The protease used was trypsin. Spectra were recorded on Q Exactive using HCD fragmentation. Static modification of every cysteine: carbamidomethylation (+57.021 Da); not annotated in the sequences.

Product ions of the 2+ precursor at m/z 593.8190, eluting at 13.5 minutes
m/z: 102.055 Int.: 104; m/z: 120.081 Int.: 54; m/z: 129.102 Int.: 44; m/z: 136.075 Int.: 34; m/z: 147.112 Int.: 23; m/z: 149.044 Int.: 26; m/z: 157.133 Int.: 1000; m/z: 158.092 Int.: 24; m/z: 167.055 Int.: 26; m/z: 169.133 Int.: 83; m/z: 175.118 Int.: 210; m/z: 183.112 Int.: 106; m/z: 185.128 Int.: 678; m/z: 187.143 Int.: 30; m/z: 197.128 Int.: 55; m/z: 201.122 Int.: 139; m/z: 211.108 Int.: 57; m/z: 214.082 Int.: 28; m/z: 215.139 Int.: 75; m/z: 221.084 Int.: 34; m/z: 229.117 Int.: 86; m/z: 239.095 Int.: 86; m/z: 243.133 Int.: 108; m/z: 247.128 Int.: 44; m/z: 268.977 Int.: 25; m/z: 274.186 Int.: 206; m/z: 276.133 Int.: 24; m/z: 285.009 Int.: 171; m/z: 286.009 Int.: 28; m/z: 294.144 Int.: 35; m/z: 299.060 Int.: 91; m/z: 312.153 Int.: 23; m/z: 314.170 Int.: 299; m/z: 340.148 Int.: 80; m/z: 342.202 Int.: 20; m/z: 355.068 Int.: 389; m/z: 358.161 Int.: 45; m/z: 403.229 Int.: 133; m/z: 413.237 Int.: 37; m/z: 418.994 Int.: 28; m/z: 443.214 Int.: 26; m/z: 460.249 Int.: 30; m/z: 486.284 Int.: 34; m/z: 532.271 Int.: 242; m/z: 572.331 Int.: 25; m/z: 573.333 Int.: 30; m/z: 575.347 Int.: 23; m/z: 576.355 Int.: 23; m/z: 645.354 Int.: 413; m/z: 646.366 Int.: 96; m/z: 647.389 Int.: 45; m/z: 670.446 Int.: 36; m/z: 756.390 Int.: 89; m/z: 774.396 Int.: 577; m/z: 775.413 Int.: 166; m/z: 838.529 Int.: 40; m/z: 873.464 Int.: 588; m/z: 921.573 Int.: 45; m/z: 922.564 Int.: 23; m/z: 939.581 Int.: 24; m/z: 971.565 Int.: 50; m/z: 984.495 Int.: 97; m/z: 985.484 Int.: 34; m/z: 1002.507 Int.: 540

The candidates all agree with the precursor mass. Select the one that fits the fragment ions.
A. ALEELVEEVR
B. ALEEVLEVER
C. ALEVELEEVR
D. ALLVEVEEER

C; ALEVELEEVR. Matching b and y ions: 9 for A, 9 for B, 11 for C and 3 for D.

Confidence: 99%
What each peak is: y1 = 175.118, y2 = 274.186, y3 = 403.229, y4 = 532.271, y5 = 645.354, y6 = 774.396, y7 = 873.464, y8 = 1002.507, b2 = 185.128, b3 = 314.170, b4 = 413.237, y1-NH3 = 158.092, y6-H2O = 756.390, y8-H2O = 984.495, y8-NH3 = 985.484, a2 = 157.133, int. EV-CO = 201.122, int. EV-H2O = 211.108, int. LE-CO = 215.139, int. EV = 229.117, int. LE = 243.133, int. EVE-H2O = 340.148, int. LEV = 342.202, int. EVE = 358.161, immonium E = 102.055